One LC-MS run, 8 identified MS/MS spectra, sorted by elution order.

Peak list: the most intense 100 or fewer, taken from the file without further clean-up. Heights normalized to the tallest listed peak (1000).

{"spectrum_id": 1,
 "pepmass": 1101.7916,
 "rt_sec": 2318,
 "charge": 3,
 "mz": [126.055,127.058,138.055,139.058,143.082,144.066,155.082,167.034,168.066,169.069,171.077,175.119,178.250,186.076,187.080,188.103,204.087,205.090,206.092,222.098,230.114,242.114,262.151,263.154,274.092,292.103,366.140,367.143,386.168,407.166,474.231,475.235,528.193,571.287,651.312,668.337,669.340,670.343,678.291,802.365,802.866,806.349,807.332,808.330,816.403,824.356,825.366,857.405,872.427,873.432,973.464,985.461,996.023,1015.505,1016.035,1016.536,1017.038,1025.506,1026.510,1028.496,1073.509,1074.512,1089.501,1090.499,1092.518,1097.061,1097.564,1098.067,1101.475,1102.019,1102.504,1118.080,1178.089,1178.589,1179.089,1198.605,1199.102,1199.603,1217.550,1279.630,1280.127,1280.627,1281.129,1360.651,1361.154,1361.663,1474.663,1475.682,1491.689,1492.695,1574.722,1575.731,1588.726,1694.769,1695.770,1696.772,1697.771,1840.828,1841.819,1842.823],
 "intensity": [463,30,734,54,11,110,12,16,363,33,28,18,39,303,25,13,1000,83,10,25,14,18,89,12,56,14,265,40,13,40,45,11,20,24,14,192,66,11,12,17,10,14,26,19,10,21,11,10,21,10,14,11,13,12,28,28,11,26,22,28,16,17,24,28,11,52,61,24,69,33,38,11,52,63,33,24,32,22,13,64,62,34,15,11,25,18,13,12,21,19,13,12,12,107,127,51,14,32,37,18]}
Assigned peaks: 175.119 (y1) | 262.151 (y2) | 474.231 (y4) | 571.287 (y5) | 668.337 (y6) | 872.427 (y8) | 824.356 (b7) | 651.312 (y6-NH3) | 806.349 (b7-H2O) | 807.332 (b7-NH3) | 138.055 (HexNAc fragment oxonium) | 144.066 (HexNAc fragment oxonium) | 168.066 (HexNAc-2H2O oxonium) | 186.076 (HexNAc-H2O oxonium) | 204.087 (HexNAc oxonium) | 366.140 (HexHexNAc oxonium) | 528.193 (Hex2HexNAc oxonium) | 1491.689 (Y0) | 1694.769 (Y1) | 1840.828 (Y1+Fuc) | 230.114 (internal QT) | 139.058 (HexNAc fragment oxonium isotope) | 169.069 (HexNAc-2H2O oxonium isotope) | 187.080 (HexNAc-H2O oxonium isotope) | 205.090 (HexNAc oxonium isotope) | 206.092 (HexNAc oxonium 2nd isotope) | 263.154 (y2 isotope) | 367.143 (HexHexNAc oxonium isotope) | 475.235 (y4 isotope) | 669.340 (y6 isotope) | 670.343 (y6 2nd isotope) | 808.330 (b7-NH3 isotope) | 825.366 (b7 isotope) | 873.432 (y8 isotope) | 1492.695 (Y0 isotope) | 1695.770 (Y1 isotope) | 1696.772 (Y1 2nd isotope) | 1697.771 (Y1 3rd isotope) | 1841.819 (Y1+Fuc isotope) | 1842.823 (Y1+Fuc 2nd isotope)
Leading candidate: FENQTGFPPPDSR carrying about 1810 Da of N-glycan of unsettled composition, taking the precursor as the M+2 isotope peak (confidence 0.90)

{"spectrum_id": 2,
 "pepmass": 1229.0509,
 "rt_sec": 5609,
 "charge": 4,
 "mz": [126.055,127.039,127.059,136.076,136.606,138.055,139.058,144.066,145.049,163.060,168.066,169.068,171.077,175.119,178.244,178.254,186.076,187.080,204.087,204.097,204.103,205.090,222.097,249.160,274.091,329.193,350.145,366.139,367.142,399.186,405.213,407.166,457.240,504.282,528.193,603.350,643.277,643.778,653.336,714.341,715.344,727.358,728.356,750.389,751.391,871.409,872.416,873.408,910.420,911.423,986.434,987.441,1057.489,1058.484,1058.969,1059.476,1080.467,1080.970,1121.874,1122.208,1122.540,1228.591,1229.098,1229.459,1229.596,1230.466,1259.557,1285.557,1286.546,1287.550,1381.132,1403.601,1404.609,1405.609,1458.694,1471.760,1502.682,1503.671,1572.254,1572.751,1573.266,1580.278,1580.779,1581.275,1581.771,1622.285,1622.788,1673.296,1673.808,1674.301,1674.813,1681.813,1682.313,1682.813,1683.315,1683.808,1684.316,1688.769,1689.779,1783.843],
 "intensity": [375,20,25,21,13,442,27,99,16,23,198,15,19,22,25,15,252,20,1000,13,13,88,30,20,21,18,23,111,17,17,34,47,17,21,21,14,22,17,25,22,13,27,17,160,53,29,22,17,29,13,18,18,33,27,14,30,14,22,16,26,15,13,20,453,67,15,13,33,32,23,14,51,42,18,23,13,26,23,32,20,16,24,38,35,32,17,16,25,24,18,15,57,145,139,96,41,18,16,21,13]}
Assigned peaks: 653.336 (y6) | 750.389 (y7) | 910.420 (y8) | 1057.489 (y9) | 1259.557 (y11) | 1403.601 (y13) | 1502.682 (y14) | 1688.769 (y16) | 405.213 (b3) | 504.282 (b4) | 603.350 (b5) | 1471.760 (b12) | 1783.843 (y17-H2O) | 249.160 (a2) | 138.055 (HexNAc fragment oxonium) | 144.066 (HexNAc fragment oxonium) | 168.066 (HexNAc-2H2O oxonium) | 186.076 (HexNAc-H2O oxonium) | 204.087 (HexNAc oxonium) | 366.139 (HexHexNAc oxonium) | 528.193 (Hex2HexNAc oxonium) | 1580.278 (Y0++) | 1681.813 (Y1++) | 136.076 (immonium Y) | 139.058 (HexNAc fragment oxonium isotope) | 169.068 (HexNAc-2H2O oxonium isotope) | 187.080 (HexNAc-H2O oxonium isotope) | 205.090 (HexNAc oxonium isotope) | 367.142 (HexHexNAc oxonium isotope) | 751.391 (y7 isotope) | 911.423 (y8 isotope) | 1058.484 (y9 isotope) | 1404.609 (y13 isotope) | 1405.609 (y13 2nd isotope) | 1580.779 (Y0++ isotope) | 1581.275 (Y0++ 2nd isotope) | 1581.771 (Y0++ 3rd isotope) | 1682.313 (Y1++ isotope) | 1682.813 (Y1++ 2nd isotope) | 1683.315 (Y1++ 3rd isotope) | 1689.779 (y16 isotope)
Leading candidate: YIQVVYLHNNNISVVGSSDFC(cam)PPGHNTK, glycosylated (about 1753 Da of glycan, composition uncertain), taking the precursor as the M+1 isotope peak (confidence 0.90)

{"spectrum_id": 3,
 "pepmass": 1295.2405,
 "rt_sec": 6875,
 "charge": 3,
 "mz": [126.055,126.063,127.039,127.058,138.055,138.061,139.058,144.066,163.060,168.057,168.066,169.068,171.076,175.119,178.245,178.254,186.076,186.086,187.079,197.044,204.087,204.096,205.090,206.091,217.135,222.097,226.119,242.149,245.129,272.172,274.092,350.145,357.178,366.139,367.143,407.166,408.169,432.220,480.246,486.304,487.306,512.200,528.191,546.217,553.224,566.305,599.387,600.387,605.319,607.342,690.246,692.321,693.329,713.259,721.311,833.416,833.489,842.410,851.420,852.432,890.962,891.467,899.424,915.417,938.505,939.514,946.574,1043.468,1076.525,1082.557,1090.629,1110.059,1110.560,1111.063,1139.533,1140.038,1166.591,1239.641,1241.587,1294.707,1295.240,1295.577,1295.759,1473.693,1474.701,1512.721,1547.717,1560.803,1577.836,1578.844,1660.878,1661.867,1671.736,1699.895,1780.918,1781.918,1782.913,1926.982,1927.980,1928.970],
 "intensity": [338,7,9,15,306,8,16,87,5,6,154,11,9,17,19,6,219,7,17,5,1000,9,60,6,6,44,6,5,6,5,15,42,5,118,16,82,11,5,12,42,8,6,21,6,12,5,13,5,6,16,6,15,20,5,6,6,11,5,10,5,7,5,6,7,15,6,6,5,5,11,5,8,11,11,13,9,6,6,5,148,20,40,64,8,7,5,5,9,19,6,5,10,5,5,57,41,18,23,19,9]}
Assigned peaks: 175.119 (y1) | 486.304 (y4) | 599.387 (y5) | 833.489 (y7) | 138.055 (HexNAc fragment oxonium) | 144.066 (HexNAc fragment oxonium) | 168.066 (HexNAc-2H2O oxonium) | 186.076 (HexNAc-H2O oxonium) | 204.087 (HexNAc oxonium) | 366.139 (HexHexNAc oxonium) | 528.191 (Hex2HexNAc oxonium) | 1577.836 (Y0) | 1780.918 (Y1) | 1926.982 (Y1+Fuc) | 357.178 (internal IEN) | 139.058 (HexNAc fragment oxonium isotope) | 169.068 (HexNAc-2H2O oxonium isotope) | 187.079 (HexNAc-H2O oxonium isotope) | 205.090 (HexNAc oxonium isotope) | 367.143 (HexHexNAc oxonium isotope) | 487.306 (y4 isotope) | 600.387 (y5 isotope) | 1578.844 (Y0 isotope) | 1781.918 (Y1 isotope) | 1782.913 (Y1 2nd isotope) | 1927.980 (Y1+Fuc isotope) | 1928.970 (Y1+Fuc 2nd isotope)
Leading candidate: MIENGSLSFLPTLR, glycosylated (about 2305 Da of glycan, composition uncertain), taking the precursor as the M+1 isotope peak (confidence 0.90)

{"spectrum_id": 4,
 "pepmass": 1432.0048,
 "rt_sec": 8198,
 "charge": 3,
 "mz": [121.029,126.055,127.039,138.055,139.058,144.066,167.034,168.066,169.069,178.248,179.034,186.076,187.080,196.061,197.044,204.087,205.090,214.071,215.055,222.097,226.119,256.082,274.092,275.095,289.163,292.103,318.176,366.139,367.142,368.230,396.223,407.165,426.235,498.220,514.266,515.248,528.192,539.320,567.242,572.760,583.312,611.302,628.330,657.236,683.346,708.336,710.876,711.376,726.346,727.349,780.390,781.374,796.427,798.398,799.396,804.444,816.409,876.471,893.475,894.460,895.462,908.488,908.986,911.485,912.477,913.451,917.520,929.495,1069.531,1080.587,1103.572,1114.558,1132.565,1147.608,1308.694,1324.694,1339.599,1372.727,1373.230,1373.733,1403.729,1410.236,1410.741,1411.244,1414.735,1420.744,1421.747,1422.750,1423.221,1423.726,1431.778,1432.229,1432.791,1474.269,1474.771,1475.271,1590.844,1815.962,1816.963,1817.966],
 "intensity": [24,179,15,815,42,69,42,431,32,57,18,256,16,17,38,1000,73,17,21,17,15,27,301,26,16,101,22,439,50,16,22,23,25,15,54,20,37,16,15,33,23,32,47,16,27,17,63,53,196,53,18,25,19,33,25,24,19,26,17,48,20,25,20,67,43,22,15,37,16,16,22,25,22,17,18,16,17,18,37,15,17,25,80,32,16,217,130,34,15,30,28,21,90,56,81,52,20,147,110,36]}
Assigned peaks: 318.176 (y3) | 683.346 (y6) | 796.427 (y7) | 1420.744 (y13) | 710.876 (y13++) | 1590.844 (y15) | 1815.962 (y17) | 908.488 (y17++) | 515.248 (b5) | 628.330 (b6) | 816.409 (b8) | 929.495 (b9) | 498.220 (b5-NH3) | 611.302 (b6-NH3) | 798.398 (b8-H2O) | 911.485 (b9-H2O) | 912.477 (b9-NH3) | 138.055 (HexNAc fragment oxonium) | 144.066 (HexNAc fragment oxonium) | 168.066 (HexNAc-2H2O oxonium) | 186.076 (HexNAc-H2O oxonium) | 204.087 (HexNAc oxonium) | 274.092 (NeuAc-H2O oxonium) | 292.103 (NeuAc oxonium) | 366.139 (HexHexNAc oxonium) | 528.192 (Hex2HexNAc oxonium) | 657.236 (HexHexNAcNeuAc oxonium) | 1372.727 (Y0++) | 1474.269 (Y1++) | 226.119 (internal PQ) | 396.223 (internal IPQG) | 426.235 (internal SIPQ) | 139.058 (HexNAc fragment oxonium isotope) | 169.069 (HexNAc-2H2O oxonium isotope) | 187.080 (HexNAc-H2O oxonium isotope) | 205.090 (HexNAc oxonium isotope) | 275.095 (NeuAc-H2O oxonium isotope) | 367.142 (HexHexNAc oxonium isotope) | 711.376 (y13++ isotope) | 799.396 (b8-H2O isotope) | 908.986 (y17++ isotope) | 1373.230 (Y0++ isotope) | 1373.733 (Y0++ 2nd isotope) | 1421.747 (y13 isotope) | 1422.750 (y13 2nd isotope) | 1474.771 (Y1++ isotope) | 1475.271 (Y1++ 2nd isotope) | 1816.963 (y17 isotope) | 1817.966 (y17 2nd isotope)
Leading candidate: IADTN(HexNAc3Hex4NeuAc1)ITSIPQGLPPSLTELHLDGNK as its M+1 isotope (confidence 0.90)

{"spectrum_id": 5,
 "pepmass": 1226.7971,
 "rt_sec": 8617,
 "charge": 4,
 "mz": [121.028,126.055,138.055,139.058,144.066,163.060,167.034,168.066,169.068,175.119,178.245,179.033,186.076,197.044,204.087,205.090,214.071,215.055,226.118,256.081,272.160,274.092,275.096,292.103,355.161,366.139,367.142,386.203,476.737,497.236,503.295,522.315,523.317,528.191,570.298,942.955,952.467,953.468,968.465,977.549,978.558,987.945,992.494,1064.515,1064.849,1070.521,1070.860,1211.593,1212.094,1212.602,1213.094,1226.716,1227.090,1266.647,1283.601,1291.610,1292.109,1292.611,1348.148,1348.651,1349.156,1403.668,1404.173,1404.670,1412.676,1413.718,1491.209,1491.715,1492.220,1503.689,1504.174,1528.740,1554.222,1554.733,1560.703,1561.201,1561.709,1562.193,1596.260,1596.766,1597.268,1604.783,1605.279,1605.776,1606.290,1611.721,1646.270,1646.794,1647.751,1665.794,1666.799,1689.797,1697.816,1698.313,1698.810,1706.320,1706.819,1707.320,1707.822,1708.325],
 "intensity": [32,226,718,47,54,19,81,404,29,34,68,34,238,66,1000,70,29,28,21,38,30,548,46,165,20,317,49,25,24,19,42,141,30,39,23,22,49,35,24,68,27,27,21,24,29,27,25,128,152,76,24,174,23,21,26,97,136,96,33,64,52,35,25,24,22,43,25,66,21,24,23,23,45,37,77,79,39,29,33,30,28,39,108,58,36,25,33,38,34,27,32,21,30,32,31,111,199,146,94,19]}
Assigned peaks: 175.119 (y1) | 522.315 (y4) | 977.549 (y8) | 1266.647 (y11) | 1413.718 (y12) | 1528.740 (y13) | 1665.794 (y14) | 1211.593 (y21++) | 1291.610 (y22++) | 1348.148 (y23++) | 1491.209 (y26++) | 386.203 (b4) | 1403.668 (y24-NH3++) | 497.236 (b5-NH3) | 138.055 (HexNAc fragment oxonium) | 144.066 (HexNAc fragment oxonium) | 168.066 (HexNAc-2H2O oxonium) | 186.076 (HexNAc-H2O oxonium) | 204.087 (HexNAc oxonium) | 366.139 (HexHexNAc oxonium) | 528.191 (Hex2HexNAc oxonium) | 1604.783 (Y0++) | 1706.320 (Y1++) | 139.058 (HexNAc fragment oxonium isotope) | 169.068 (HexNAc-2H2O oxonium isotope) | 205.090 (HexNAc oxonium isotope) | 367.142 (HexHexNAc oxonium isotope) | 523.317 (y4 isotope) | 978.558 (y8 isotope) | 1212.094 (y21++ isotope) | 1212.602 (y21++ 2nd isotope) | 1213.094 (y21++ 3rd isotope) | 1292.109 (y22++ isotope) | 1292.611 (y22++ 2nd isotope) | 1348.651 (y23++ isotope) | 1349.156 (y23++ 2nd isotope) | 1404.173 (y24-NH3++ isotope) | 1404.670 (y24-NH3++ 2nd isotope) | 1491.715 (y26++ isotope) | 1492.220 (y26++ 2nd isotope) | 1605.279 (Y0++ isotope) | 1605.776 (Y0++ 2nd isotope) | 1606.290 (Y0++ 3rd isotope) | 1666.799 (y14 isotope) | 1706.819 (Y1++ isotope) | 1707.320 (Y1++ 2nd isotope) | 1707.822 (Y1++ 3rd isotope)
Leading candidate: INGTQIC(cam)PNDLVAFHDFSSDLENVPHLR, glycosylated (about 1696 Da of glycan, composition uncertain) (confidence 0.90)

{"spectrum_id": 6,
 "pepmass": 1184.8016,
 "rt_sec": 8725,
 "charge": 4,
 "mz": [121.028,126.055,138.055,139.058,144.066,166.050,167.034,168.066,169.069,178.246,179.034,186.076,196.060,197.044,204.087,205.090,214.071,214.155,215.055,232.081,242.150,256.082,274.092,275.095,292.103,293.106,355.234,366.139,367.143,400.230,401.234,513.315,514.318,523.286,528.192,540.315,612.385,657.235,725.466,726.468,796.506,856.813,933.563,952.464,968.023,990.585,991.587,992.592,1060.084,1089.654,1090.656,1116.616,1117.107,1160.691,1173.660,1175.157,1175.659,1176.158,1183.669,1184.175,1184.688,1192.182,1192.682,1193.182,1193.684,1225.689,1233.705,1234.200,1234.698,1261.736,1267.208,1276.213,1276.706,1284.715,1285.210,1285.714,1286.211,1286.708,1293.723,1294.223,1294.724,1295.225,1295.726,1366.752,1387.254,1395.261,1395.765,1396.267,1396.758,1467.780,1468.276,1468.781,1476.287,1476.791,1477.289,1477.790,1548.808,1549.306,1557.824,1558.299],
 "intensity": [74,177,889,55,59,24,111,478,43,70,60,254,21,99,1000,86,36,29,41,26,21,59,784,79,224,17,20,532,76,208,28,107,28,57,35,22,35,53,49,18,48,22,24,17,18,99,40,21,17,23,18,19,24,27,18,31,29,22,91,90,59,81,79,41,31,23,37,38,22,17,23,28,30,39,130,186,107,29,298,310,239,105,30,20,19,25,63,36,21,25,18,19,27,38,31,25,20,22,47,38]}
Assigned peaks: 400.230 (y4) | 513.315 (y5) | 612.385 (y6) | 725.466 (y7) | 796.506 (y8) | 933.563 (y9) | 990.585 (y10) | 1089.654 (y11) | 1160.691 (y12) | 1261.736 (y13) | 242.150 (b2) | 355.234 (b3) | 540.315 (b5) | 523.286 (b5-NH3) | 214.155 (a2) | 138.055 (HexNAc fragment oxonium) | 144.066 (HexNAc fragment oxonium) | 168.066 (HexNAc-2H2O oxonium) | 186.076 (HexNAc-H2O oxonium) | 204.087 (HexNAc oxonium) | 274.092 (NeuAc-H2O oxonium) | 292.103 (NeuAc oxonium) | 366.139 (HexHexNAc oxonium) | 528.192 (Hex2HexNAc oxonium) | 657.235 (HexHexNAcNeuAc oxonium) | 1192.182 (Y0++) | 1293.723 (Y1++) | 1366.752 (Y1+Fuc++) | 1395.261 (Y2++) | 1476.287 (Y3++) | 139.058 (HexNAc fragment oxonium isotope) | 169.069 (HexNAc-2H2O oxonium isotope) | 205.090 (HexNAc oxonium isotope) | 275.095 (NeuAc-H2O oxonium isotope) | 293.106 (NeuAc oxonium isotope) | 367.143 (HexHexNAc oxonium isotope) | 401.234 (y4 isotope) | 514.318 (y5 isotope) | 726.468 (y7 isotope) | 991.587 (y10 isotope) | 992.592 (y10 2nd isotope) | 1090.656 (y11 isotope) | 1192.682 (Y0++ isotope) | 1193.182 (Y0++ 2nd isotope) | 1193.684 (Y0++ 3rd isotope) | 1294.223 (Y1++ isotope) | 1294.724 (Y1++ 2nd isotope) | 1295.225 (Y1++ 3rd isotope) | 1395.765 (Y2++ isotope) | 1396.267 (Y2++ 2nd isotope) | 1396.758 (Y2++ 3rd isotope) | 1476.791 (Y3++ isotope) | 1477.289 (Y3++ 2nd isotope) | 1477.790 (Y3++ 3rd isotope)
Leading candidate: QLINALQIN(HexNAc4Hex5Fuc1NeuAc2)NTAVGHALVLPAGR as its M+2 isotope (confidence 0.90)

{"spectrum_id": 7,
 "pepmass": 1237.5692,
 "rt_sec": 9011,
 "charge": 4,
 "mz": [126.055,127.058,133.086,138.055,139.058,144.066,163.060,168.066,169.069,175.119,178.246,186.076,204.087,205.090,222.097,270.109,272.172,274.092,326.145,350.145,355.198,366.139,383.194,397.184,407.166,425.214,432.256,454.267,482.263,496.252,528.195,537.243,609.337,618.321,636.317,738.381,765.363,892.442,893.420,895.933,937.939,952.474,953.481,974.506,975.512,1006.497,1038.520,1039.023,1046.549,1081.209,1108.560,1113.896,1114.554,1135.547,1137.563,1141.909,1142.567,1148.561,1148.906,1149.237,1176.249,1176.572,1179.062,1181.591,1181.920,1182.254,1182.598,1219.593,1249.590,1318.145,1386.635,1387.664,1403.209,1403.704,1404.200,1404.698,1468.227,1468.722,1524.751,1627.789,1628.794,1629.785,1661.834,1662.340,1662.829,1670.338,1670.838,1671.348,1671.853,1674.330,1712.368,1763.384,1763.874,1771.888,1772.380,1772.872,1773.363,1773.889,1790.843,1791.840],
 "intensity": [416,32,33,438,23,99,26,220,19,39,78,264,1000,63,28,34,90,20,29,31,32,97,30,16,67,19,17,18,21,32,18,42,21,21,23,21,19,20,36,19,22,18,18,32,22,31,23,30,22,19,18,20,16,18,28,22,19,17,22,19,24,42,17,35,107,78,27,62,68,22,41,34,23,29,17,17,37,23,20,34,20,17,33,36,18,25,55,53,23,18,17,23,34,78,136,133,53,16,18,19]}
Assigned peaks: 175.119 (y1) | 537.243 (y5) | 636.317 (y6) | 765.363 (y7) | 893.420 (y8) | 1006.497 (y9) | 1135.547 (y10) | 1249.590 (y11) | 1386.635 (y12) | 1627.789 (y14) | 1790.843 (y15) | 895.933 (y15++) | 952.474 (y16++) | 1038.520 (y18++) | 425.214 (b4) | 496.252 (b5) | 609.337 (b6) | 738.381 (b7) | 138.055 (HexNAc fragment oxonium) | 144.066 (HexNAc fragment oxonium) | 168.066 (HexNAc-2H2O oxonium) | 186.076 (HexNAc-H2O oxonium) | 204.087 (HexNAc oxonium) | 366.139 (HexHexNAc oxonium) | 528.195 (Hex2HexNAc oxonium) | 1113.896 (Y0+++) | 1181.591 (Y1+++) | 1670.338 (Y0++) | 1771.888 (Y1++) | 326.145 (internal PNN) | 397.184 (internal PNNA) | 139.058 (HexNAc fragment oxonium isotope) | 169.069 (HexNAc-2H2O oxonium isotope) | 205.090 (HexNAc oxonium isotope) | 1039.023 (y18++ isotope) | 1181.920 (Y1+++ isotope) | 1182.254 (Y1+++ 2nd isotope) | 1182.598 (Y1+++ 3rd isotope) | 1628.794 (y14 isotope) | 1629.785 (y14 2nd isotope) | 1670.838 (Y0++ isotope) | 1671.348 (Y0++ 2nd isotope) | 1671.853 (Y0++ 3rd isotope) | 1772.380 (Y1++ isotope) | 1772.872 (Y1++ 2nd isotope) | 1773.363 (Y1++ 3rd isotope) | 1791.840 (y15 isotope)
Leading candidate: VPNNALEGLENLTALYLQHNEIQEVGSSMR carrying about 1607 Da of N-glycan of unsettled composition, taking the precursor as the M+1 isotope peak (confidence 0.90)

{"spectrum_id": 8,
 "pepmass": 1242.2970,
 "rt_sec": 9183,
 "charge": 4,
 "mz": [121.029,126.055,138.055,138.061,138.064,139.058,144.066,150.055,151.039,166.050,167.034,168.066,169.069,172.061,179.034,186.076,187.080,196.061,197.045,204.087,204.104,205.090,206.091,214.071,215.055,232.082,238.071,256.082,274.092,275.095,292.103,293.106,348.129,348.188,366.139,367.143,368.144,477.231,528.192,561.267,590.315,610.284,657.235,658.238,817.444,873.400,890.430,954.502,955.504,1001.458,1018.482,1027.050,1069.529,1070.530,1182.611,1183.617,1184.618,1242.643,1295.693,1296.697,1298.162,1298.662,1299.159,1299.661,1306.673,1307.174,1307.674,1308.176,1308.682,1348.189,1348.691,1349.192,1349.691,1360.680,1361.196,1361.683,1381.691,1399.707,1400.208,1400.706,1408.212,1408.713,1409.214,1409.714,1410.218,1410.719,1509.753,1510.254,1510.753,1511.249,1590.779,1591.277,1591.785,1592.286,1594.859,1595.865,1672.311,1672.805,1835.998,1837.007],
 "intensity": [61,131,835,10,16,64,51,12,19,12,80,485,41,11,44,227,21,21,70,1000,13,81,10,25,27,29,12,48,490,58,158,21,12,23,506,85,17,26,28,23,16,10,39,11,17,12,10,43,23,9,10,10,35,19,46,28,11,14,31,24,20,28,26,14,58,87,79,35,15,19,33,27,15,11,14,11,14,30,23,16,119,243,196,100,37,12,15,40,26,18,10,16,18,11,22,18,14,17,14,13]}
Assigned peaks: 348.188 (y3) | 477.231 (y4) | 590.315 (y5) | 817.444 (y7) | 954.502 (y8) | 1069.529 (y9) | 1182.611 (y10) | 1295.693 (y11) | 1594.859 (y13) | 1835.998 (y15) | 561.267 (b5) | 1018.482 (b9) | 873.400 (b8-NH3) | 138.055 (HexNAc fragment oxonium) | 144.066 (HexNAc fragment oxonium) | 168.066 (HexNAc-2H2O oxonium) | 186.076 (HexNAc-H2O oxonium) | 204.087 (HexNAc oxonium) | 366.139 (HexHexNAc oxonium) | 528.192 (Hex2HexNAc oxonium) | 1306.673 (Y0++) | 1408.212 (Y1++) | 1509.753 (Y2++) | 139.058 (HexNAc fragment oxonium isotope) | 169.069 (HexNAc-2H2O oxonium isotope) | 187.080 (HexNAc-H2O oxonium isotope) | 205.090 (HexNAc oxonium isotope) | 206.091 (HexNAc oxonium 2nd isotope) | 367.143 (HexHexNAc oxonium isotope) | 368.144 (HexHexNAc oxonium 2nd isotope) | 955.504 (y8 isotope) | 1070.530 (y9 isotope) | 1183.617 (y10 isotope) | 1184.618 (y10 2nd isotope) | 1296.697 (y11 isotope) | 1307.174 (Y0++ isotope) | 1307.674 (Y0++ 2nd isotope) | 1308.176 (Y0++ 3rd isotope) | 1408.713 (Y1++ isotope) | 1409.214 (Y1++ 2nd isotope) | 1409.714 (Y1++ 3rd isotope) | 1510.254 (Y2++ isotope) | 1510.753 (Y2++ 2nd isotope) | 1511.249 (Y2++ 3rd isotope) | 1595.865 (y13 isotope) | 1837.007 (y15 isotope)
Leading candidate: AFENVTDLQWLILDHNLLENSK carrying about 2353 Da of N-glycan of unsettled composition, taking the precursor as the M+1 isotope peak (confidence 0.90)

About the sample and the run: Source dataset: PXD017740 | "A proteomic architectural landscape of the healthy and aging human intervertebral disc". Species sampled: Homo sapiens. The sample: material: intervertebral disc; extract: 4M guanidine hydrochloride extract, tryptic peptides; fraction: high pH reversed-phase fraction 2. The protease here was trypsin. Spectra were acquired by HCD fragmentation; the instrument was Orbitrap Fusion Lumos.